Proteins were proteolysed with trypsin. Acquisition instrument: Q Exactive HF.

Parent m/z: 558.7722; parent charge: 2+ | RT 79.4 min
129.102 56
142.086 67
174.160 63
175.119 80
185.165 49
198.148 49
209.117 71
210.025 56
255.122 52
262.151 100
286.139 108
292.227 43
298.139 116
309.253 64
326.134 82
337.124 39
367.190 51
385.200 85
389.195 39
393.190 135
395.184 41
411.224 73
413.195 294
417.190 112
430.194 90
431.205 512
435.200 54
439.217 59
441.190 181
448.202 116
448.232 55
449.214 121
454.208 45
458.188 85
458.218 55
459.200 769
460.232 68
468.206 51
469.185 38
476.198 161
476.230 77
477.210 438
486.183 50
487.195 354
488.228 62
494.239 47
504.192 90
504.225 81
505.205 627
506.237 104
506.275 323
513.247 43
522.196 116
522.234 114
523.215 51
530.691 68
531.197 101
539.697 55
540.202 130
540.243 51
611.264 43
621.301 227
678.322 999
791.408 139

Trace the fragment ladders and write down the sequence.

Neutral mass 1115.530 Da (precursor m/z 558.7722, 2+).

For the y series, read from the C-terminus and start from water plus a proton (19.018):
y1 175.119: +156.101 = R
y2 262.151: +87.032 = S
y3 393.190: +131.039 = M
y4 506.275: +113.085 = L/I
y5 621.301: +115.026 = D
y6 678.322: +57.021 = G
y7 791.408: +113.086 = L/I
Last y ion to MH+: 325.13 = an unread stretch

Start at 1.007 (a proton) and follow the b series from the N-terminus:
b ion 326.134: +325.127 = an unread stretch
b ion 439.217: +113.083 = L/I
b ion 611.264: +172.047 = perhaps D + G (order unknown)

Combined: [325.127 Da]LGDLMSR. These steps give only the mass of each gap. L = Leu or Ile.

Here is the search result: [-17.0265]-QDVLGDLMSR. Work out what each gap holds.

325.127 = [-17.0265]-QDV (calculated 325.127)
Peptide mass: 1115.528 Da (calculated).

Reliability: secure, 99%
Peak annotations: 175.119 y1+; 262.151 y2+; 286.139 LGD internal; 298.139 a3+; 326.134 b3+; 393.190 y3+; 411.224 a4+; 439.217 b4+; 506.275 y4+; 611.264 b6+; 621.301 y5+; 678.322 y6+; 791.408 y7+